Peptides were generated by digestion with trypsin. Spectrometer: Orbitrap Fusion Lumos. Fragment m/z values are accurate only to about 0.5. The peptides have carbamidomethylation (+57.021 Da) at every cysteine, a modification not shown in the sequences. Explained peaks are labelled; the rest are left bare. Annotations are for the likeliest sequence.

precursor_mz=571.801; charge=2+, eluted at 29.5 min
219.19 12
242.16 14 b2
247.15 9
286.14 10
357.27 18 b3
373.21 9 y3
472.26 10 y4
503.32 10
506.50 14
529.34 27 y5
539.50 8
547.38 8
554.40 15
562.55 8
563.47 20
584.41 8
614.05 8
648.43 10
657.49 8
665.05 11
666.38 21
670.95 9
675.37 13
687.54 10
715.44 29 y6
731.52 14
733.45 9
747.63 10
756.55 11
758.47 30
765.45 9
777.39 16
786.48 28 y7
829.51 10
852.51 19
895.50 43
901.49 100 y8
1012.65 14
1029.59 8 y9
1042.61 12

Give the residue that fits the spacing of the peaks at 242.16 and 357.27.
It works out to 115.11, which fits aspartate (D) (residue mass 115.03).

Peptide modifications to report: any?
No modification to report.

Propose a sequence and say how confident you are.
- IQDAWGVTPR (high, 99%)

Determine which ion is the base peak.
The ion y8 gives the peak at m/z 901.49; it corresponds to the last 8 residues (DAWGVTPR), charge 1+.

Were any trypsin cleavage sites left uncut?
No missed cleavages.

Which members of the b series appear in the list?
b2 and b3.